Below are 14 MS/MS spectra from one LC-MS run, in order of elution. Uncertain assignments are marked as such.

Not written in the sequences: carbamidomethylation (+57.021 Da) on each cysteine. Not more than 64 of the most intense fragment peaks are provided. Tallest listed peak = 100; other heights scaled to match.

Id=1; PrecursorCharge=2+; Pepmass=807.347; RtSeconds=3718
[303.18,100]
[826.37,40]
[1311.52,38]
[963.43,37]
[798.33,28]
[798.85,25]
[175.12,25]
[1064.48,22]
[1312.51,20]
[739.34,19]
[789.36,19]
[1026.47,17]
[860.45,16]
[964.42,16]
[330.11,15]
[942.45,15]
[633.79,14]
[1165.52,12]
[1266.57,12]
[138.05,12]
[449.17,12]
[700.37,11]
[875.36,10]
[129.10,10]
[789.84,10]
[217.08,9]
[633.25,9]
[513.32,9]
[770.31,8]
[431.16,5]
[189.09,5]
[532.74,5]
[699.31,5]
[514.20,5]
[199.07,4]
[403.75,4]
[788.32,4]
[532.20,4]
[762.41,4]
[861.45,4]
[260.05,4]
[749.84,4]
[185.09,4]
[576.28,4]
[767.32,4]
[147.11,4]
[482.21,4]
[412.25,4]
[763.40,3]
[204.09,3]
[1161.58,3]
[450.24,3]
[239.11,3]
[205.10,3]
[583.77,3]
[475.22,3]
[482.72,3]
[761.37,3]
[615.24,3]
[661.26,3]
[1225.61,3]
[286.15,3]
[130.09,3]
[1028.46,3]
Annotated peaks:
y_2	303.18
y_7	826.37
b_12	1311.52
y_8	963.43
p-H2O++	798.33
p-NH3++	798.85
y_1	175.12
y_9	1064.48
y_6	739.34
b_3-H2O	330.11
y_11++	633.79
y_10	1165.52
y_11	1266.57
b_4	449.17
b_8	875.36
b_6-H2O	633.25
b_7-H2O	770.31
b_4-H2O	431.16
y_9++	532.74
b_7	788.32
b_5-H2O	532.20
y_5	576.28
y_8++	482.21
int. TH	239.11
y_4	475.22
y_2-NH3	286.15
First choice: (+42.01)-GTM(+15.99)TTTHSYTGDQR
Assignment confidence: probable, 85%

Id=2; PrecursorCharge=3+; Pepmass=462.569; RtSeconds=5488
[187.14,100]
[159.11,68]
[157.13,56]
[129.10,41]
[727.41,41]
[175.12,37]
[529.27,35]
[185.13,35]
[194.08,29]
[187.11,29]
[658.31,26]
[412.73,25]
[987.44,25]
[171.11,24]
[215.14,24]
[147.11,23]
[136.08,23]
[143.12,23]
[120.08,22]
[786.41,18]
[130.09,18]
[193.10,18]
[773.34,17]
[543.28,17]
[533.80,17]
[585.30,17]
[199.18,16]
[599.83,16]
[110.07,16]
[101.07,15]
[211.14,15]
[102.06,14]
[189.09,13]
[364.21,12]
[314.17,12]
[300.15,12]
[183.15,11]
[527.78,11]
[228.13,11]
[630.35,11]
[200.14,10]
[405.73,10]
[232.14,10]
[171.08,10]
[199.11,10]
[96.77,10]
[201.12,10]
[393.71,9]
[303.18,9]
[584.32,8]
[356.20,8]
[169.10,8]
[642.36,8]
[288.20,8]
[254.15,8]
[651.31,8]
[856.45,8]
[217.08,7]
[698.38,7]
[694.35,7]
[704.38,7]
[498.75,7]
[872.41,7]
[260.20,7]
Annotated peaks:
a_2	187.14
y_1-H2O	129.10
y_6	658.31
y_9	987.44
b_2	215.14
y_1	147.11
y_1-NH3	130.09
y_7	773.34
imm. H	110.07
imm. E	102.06
int. ALS(+27.99)	300.15
y_8	872.41
First choice: TIALS(+27.99)VDSAESHK
Assignment confidence: likely, 70%

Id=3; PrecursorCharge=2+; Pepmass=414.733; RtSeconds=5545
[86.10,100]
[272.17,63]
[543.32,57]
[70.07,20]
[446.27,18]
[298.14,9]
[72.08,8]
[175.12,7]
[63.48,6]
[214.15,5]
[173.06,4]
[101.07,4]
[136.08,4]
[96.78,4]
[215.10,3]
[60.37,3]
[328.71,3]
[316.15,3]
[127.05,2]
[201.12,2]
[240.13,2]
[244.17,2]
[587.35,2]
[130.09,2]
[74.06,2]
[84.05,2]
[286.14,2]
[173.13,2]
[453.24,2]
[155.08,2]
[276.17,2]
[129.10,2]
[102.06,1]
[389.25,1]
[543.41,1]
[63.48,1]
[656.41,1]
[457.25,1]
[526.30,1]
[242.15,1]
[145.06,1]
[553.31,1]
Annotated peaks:
imm. L/I	86.10
y_5++	272.17
y_5	543.32
imm. P	70.07
y_4	446.27
y_1	175.12
b_2	173.06
y_6++	328.71
imm. T	74.06
b_3	286.14
int. PG	155.08
y_2	276.17
y_3	389.25
y_6	656.41
y_5-NH3	526.30
a_2	145.06
First choice: GDLPGLTR
Assignment confidence: confident, 99%

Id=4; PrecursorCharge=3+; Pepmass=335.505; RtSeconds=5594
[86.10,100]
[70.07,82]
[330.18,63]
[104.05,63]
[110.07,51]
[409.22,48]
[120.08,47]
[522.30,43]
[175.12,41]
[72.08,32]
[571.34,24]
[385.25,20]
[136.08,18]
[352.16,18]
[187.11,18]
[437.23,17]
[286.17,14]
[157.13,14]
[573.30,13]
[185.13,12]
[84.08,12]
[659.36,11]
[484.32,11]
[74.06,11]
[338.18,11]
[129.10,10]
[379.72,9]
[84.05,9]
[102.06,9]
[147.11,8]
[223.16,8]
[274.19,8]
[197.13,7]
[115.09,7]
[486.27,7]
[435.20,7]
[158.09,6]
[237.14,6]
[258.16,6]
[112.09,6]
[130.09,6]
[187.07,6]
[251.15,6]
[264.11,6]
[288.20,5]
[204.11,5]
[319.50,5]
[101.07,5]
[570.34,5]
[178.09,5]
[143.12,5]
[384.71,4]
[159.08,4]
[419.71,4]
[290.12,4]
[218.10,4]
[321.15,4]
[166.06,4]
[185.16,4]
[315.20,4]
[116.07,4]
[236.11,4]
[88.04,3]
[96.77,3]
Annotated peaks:
imm. L/I	86.10
y_5++	330.18
imm. M	104.05
imm. H	110.07
y_3	409.22
y_4	522.30
y_1	175.12
imm. V	72.08
imm. Y	136.08
int. DVH	352.16
y_7++	437.23
int. IA-CO	157.13
int. IA	185.13
y_5	659.36
y_2	338.18
y_6++	379.72
int. HI-CO	223.16
y_1-NH3	158.09
int. VH	237.14
imm. R-NH3	112.09
int. HI	251.15
y_2-NH3	321.15
imm. D	88.04
First choice: MDVHIAYR
Assignment confidence: confident, 99%

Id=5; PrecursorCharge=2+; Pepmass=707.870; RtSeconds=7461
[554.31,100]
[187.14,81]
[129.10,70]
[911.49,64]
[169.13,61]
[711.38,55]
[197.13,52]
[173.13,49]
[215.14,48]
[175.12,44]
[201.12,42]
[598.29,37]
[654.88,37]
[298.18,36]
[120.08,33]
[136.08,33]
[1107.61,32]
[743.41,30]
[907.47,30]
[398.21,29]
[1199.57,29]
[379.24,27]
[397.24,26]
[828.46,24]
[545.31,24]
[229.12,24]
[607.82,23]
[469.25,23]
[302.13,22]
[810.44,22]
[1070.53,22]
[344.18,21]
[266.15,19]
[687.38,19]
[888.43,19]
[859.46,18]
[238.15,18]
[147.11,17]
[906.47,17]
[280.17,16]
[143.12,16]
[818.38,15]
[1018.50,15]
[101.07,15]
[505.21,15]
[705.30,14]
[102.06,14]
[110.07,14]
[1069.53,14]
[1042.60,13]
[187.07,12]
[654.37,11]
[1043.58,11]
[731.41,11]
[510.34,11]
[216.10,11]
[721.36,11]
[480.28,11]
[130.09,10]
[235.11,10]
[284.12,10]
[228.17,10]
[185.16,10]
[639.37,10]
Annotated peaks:
a_2	173.13
y_1	175.12
b_2	201.12
b_3	298.18
b_4-H2O	379.24
b_4	397.24
y_11++	607.82
b_3-H2O	280.17
y_9	1018.50
y_4	505.21
y_6	705.30
imm. E	102.06
b_5-H2O	480.28
First choice: SIPVTLVEAGP(+15.99)CR
Assignment confidence: likely, 65%

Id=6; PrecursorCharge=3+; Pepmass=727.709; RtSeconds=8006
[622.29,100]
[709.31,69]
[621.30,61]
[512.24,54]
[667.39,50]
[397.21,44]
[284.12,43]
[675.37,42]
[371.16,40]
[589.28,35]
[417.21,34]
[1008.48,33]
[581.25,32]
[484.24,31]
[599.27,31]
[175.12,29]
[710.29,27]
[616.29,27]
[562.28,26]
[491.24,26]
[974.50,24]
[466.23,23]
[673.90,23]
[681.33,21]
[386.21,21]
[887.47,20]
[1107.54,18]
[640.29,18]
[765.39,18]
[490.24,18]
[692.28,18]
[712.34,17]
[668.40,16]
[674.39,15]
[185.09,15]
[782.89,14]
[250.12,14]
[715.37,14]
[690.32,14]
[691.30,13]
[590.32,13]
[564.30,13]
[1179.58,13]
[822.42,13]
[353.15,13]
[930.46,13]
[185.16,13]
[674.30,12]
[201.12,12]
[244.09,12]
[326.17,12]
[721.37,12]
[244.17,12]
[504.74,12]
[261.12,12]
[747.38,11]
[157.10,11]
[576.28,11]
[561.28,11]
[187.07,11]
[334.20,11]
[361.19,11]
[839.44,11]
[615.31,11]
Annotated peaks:
y_6	667.39
b_11	1008.48
y_1	175.12
y_9	974.50
y_3	386.21
y_8	887.47
b_12	1107.54
y_14++	715.37
b_9	822.42
p-H2O+++	721.37
b_11++	504.74
y_6++	334.20
First choice: SGIHGEVAAGEVVSGYPAIPNR at M+1
Assignment confidence: probable, 90%

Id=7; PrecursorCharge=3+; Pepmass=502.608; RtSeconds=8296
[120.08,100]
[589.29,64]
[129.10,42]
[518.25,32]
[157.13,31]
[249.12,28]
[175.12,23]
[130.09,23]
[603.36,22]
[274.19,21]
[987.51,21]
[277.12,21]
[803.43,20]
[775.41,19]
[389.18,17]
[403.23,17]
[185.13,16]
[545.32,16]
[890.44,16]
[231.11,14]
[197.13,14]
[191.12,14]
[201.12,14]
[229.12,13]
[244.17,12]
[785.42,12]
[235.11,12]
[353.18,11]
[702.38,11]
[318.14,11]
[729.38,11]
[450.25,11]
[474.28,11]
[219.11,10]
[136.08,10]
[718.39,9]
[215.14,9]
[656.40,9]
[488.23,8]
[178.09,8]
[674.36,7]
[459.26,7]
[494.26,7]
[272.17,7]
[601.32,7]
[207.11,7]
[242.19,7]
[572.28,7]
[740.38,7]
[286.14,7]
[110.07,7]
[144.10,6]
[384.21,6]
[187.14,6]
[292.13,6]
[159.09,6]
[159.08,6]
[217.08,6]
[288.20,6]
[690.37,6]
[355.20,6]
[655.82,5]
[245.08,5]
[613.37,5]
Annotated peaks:
imm. F	120.08
y_5	589.29
y_4	518.25
int. IA-CO	157.13
a_2	249.12
y_1	175.12
y_2	274.19
y_9	987.51
b_2	277.12
b_7	803.43
y_3	403.23
int. IA	185.13
int. TI-H2O	197.13
int. EV-CO	201.12
int. EV	229.12
b_7-H2O	785.42
b_6	702.38
b_8-NH3++	450.25
int. TI	215.14
y_9++	494.26
int. LK	242.19
y_5-H2O++	286.14
int. TI-CO	187.14
int. DE-CO	217.08
int. DE	245.08
First choice: FQ(+0.98)LKPSTIADEVR at M+1
Assignment confidence: probable, 90%

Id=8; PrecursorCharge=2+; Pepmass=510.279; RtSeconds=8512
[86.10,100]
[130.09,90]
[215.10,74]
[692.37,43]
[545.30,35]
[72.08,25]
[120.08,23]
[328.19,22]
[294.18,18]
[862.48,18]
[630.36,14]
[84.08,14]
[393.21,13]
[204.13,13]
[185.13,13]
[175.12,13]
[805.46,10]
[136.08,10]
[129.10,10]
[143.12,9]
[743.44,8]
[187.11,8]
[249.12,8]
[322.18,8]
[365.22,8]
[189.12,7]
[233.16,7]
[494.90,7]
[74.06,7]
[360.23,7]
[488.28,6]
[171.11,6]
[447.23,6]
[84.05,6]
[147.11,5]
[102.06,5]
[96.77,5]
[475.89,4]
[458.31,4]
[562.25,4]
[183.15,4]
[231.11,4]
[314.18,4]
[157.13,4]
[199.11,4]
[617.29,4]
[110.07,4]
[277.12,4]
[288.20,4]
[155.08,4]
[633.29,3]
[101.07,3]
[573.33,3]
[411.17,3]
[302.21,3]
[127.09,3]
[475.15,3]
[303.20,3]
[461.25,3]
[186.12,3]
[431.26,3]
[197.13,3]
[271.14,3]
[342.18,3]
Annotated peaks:
imm. L/I	86.10
imm. V	72.08
imm. F	120.08
y_6	630.36
y_1	175.12
y_7	743.44
a_2	249.12
imm. E-H2O	84.05
a_1	102.06
y_4	458.31
b_5	562.25
b_2	277.12
y_2	288.20
b_6	633.29
y_5	573.33
First choice: EFLGDAVLR
Assignment confidence: probable, 90%

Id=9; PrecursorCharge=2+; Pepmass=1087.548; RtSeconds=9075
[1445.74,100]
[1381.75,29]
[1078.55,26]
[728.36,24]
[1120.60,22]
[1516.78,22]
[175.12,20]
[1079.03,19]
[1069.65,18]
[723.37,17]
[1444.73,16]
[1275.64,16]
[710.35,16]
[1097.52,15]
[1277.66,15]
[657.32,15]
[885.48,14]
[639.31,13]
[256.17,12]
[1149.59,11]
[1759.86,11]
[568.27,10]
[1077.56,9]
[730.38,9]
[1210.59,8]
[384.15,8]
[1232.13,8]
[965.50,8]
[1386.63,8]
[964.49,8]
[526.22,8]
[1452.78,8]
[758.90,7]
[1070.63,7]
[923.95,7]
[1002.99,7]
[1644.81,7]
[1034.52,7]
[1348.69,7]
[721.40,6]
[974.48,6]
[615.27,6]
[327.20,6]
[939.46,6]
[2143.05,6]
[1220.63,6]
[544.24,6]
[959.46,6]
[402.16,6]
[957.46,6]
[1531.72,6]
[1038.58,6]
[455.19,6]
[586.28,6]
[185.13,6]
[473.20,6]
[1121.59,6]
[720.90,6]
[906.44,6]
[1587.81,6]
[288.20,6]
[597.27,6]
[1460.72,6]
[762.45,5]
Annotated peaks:
p-H2O++	1078.55
y_1	175.12
p-NH3++	1079.03
y_13	1444.73
y_10	1097.52
b_10	1077.56
b_7	730.38
y_11	1210.59
y_8	939.46
First choice: KASLNTDSFISAASFQETTR
Assignment confidence: likely, 75%

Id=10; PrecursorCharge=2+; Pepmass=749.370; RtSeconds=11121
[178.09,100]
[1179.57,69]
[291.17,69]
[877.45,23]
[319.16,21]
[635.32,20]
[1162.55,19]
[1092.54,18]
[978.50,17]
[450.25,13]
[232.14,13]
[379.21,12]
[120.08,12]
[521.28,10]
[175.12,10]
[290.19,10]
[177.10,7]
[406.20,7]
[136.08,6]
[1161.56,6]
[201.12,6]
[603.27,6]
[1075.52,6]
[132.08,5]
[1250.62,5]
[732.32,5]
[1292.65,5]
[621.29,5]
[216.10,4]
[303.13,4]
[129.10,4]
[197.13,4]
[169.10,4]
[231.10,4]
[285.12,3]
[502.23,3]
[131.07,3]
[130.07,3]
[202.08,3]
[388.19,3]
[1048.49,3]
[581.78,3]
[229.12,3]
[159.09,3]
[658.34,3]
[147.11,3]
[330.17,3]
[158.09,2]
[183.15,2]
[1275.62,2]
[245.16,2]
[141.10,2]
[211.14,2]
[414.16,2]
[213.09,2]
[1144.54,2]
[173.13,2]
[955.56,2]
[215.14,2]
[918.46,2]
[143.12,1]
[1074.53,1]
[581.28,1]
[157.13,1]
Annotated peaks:
a_1	178.09
y_11	1179.57
a_2	291.17
y_8	877.45
b_2	319.16
y_6	635.32
y_11-NH3	1162.55
y_10	1092.54
y_9	978.50
y_4	450.25
y_2	232.14
y_3	379.21
imm. F	120.08
y_5	521.28
y_1	175.12
b_3	406.20
imm. Y	136.08
y_11-H2O	1161.56
int. LS	201.12
b_5-H2O	603.27
y_10-NH3	1075.52
b_6-H2O	732.32
y_12	1292.65
b_5	621.29
int. NT	216.10
int. SNT	303.13
int. TE	231.10
int. SNT-H2O	285.12
b_4-H2O	502.23
int. SN	202.08
b_3-H2O	388.19
b_9	1048.49
y_11-NH3++	581.78
y_1-NH3	158.09
int. TE-H2O	213.09
int. LS-CO	173.13
y_10-H2O	1074.53
y_11-H2O++	581.28
First choice: (+42.01)-YLSNTELNAAFGR
Assignment confidence: likely, 80%

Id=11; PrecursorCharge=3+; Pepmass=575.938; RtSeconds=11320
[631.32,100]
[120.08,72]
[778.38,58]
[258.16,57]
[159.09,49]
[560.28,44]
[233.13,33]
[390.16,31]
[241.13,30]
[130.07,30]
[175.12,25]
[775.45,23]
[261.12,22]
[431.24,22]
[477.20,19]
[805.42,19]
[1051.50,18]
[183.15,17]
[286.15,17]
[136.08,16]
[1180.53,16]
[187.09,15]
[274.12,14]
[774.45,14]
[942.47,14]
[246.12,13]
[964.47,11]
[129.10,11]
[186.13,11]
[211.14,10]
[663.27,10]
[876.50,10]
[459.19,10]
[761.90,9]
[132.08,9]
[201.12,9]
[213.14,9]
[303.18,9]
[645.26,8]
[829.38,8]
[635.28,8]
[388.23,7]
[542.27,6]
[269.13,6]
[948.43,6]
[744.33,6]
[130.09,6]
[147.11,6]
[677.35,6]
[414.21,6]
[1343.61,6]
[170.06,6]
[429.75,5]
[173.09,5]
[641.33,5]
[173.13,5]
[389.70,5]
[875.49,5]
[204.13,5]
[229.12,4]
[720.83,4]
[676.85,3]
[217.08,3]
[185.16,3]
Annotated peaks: nothing assigned
First choice: not identified

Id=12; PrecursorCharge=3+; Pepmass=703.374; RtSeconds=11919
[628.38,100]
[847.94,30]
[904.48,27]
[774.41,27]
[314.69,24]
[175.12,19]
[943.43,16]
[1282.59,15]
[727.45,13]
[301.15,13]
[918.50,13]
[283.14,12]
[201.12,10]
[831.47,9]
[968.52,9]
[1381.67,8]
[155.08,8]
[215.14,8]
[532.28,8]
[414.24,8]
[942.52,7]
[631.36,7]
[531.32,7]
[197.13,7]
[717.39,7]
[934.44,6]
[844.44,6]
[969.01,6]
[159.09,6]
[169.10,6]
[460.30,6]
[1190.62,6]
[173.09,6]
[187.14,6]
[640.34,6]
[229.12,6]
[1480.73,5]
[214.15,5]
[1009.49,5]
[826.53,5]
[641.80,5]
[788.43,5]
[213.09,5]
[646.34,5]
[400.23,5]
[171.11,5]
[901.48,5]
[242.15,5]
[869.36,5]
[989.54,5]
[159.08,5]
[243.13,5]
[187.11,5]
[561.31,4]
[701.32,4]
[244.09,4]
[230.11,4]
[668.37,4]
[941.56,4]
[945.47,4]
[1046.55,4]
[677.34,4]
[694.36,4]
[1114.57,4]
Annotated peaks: nothing assigned
First choice: no reliable match

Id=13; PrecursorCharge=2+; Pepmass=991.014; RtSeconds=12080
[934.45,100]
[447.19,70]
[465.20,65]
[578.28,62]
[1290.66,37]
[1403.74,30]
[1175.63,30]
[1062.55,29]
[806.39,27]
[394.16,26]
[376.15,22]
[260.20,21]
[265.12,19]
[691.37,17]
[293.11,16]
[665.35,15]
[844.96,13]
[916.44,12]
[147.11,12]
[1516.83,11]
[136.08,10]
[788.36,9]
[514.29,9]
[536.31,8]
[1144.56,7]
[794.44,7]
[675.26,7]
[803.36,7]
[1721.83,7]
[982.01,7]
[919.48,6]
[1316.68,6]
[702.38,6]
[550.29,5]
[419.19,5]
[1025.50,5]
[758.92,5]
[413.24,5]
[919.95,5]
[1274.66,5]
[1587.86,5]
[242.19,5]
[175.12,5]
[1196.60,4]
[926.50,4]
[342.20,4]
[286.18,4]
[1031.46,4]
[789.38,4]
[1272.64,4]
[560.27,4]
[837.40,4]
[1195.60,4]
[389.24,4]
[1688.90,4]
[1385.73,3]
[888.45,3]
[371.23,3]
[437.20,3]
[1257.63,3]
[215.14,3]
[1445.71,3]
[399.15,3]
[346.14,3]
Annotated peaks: nothing assigned
First choice: no confident match

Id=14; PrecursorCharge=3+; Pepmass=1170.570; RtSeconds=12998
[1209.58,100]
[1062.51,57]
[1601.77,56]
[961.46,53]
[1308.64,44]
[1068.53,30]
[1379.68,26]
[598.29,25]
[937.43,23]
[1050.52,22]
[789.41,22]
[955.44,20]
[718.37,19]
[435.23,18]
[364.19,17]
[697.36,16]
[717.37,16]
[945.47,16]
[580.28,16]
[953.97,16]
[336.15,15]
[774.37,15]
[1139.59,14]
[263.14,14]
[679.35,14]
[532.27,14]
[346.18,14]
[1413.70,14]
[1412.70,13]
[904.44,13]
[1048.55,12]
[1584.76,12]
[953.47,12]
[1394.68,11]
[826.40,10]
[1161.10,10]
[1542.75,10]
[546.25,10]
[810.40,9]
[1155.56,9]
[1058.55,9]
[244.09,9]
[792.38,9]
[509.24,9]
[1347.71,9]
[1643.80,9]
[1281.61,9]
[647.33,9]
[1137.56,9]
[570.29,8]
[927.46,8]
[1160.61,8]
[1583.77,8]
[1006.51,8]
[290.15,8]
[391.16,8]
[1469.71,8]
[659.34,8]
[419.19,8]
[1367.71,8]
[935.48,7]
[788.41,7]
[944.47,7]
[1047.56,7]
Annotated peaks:
y_11	1209.58
y_10	1062.51
b_28-NH3++	1601.77
y_9	961.46
y_7	789.41
y_6	718.37
y_13++	697.36
int. TYA	336.15
y_4	532.27
y_8	904.44
int. GDA	244.09
y_2	290.15
y_3	419.19
First choice: MAACLRDM(+15.99)EIVLRYITYAIFTGDASVLEDR at M+1
Assignment confidence: likely, 65%
Also possible: M(+15.99)AACLRDMEIVLRYITYAIFTGDASVLEDR at M+1, unlikely, 25%
These differ only in where the modification sits.

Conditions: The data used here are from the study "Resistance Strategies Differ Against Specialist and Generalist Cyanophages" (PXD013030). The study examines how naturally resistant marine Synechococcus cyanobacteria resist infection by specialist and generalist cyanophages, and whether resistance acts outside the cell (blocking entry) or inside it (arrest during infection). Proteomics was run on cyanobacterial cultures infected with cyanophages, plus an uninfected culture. The sample: organism: Synechococcus; treatment: cyanophage infection. Peptides were produced with trypsin as the protease. Acquired on Q Exactive with HCD.